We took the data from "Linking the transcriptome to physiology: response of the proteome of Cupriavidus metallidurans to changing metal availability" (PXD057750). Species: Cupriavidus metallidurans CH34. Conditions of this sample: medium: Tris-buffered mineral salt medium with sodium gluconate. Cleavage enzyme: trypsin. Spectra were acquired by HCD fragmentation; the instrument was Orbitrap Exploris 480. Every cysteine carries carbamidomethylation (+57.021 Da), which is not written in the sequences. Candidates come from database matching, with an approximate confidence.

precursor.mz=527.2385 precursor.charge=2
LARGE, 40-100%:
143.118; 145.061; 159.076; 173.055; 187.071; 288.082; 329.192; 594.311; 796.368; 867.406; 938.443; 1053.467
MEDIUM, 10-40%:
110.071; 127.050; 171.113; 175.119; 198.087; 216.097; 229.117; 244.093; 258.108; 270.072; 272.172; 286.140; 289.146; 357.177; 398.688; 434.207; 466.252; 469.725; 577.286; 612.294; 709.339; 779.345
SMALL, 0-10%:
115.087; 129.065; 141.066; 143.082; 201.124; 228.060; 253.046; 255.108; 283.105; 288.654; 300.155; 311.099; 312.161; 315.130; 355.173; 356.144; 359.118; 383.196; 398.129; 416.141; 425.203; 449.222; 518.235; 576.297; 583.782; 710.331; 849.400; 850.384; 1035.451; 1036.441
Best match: DAASDQHGPR (confidence 99%)
Monoisotopic mass: 1052.4635 Da
Precursor error: -1.0 ppm
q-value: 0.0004
Observed mass: 1052.462 Da
Fragment ions: 796.368 (y7), 867.406 (y8), 187.071 (b2), 1053.467 (parent), 594.311 (y5), 329.192 (y3), 159.076 (a2), 938.443 (y9), 709.339 (y6), 466.252 (y4), 434.207 (y8++), 469.725 (y9++), 398.688 (y7++), 244.093 (int(DQ)), 216.097 (int(DQ-CO)), 272.172 (y2), 577.286 (y5-NH3), 258.108 (b3), 175.119 (y1), 289.146 (y5-NH3++), 779.345 (y7-NH3), 110.071 (immonium H), 143.082 (int(AA)), 115.087 (int(AA-CO)), 355.173 (y6++), 849.400 (y8-H2O), 425.203 (y8-H2O++), 449.222 (y4-NH3), 518.235 (parent-H2O++), 850.384 (y8-NH3)